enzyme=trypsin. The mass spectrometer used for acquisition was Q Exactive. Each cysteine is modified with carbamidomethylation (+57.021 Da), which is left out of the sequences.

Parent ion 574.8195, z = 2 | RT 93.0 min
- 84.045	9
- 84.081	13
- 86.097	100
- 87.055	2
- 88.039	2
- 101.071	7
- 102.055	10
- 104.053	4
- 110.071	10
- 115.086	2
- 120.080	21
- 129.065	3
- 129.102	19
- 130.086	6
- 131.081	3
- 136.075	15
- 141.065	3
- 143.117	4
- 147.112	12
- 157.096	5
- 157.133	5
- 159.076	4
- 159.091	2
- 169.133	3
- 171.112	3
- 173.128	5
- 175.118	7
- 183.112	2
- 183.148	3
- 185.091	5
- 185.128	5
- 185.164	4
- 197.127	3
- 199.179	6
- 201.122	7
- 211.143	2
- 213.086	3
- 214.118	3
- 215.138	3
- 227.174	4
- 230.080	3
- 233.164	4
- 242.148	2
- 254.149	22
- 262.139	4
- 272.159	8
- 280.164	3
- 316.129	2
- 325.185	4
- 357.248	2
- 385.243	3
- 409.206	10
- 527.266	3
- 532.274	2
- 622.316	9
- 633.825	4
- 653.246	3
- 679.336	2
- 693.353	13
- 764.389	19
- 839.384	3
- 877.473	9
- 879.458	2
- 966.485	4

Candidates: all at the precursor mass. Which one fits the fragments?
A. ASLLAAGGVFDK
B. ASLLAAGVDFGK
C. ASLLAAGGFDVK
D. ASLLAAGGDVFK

A, ASLLAAGGVFDK. Count of matched b and y ions: 10 for A, 8 for B, 8 for C and 8 for D.

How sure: 99%
Peak identities: 86.097 imm. L/I | 254.149 b3-H2O | 120.080 imm. F | 764.389 y8 | 129.102 y1-H2O | 693.353 y7 | 84.081 imm. K-NH3 | 147.112 y1 | 409.206 y3 | 622.316 y6 | 877.473 y9 | 272.159 b3 | 101.071 int AG-CO | 201.122 int SL | 199.179 int LL-CO | 130.086 y1-NH3 | 157.133 int LA-CO | 157.096 int GV | 173.128 int SL-CO | 185.128 int LA | 159.076 b2 | 262.139 y2 | 227.174 int LL | 214.118 int GGV | 385.243 b4 | 129.065 int AG | 131.081 a2 | 141.065 b2-H2O | 88.039 imm. D | 183.112 int SL-H2O | 357.248 a4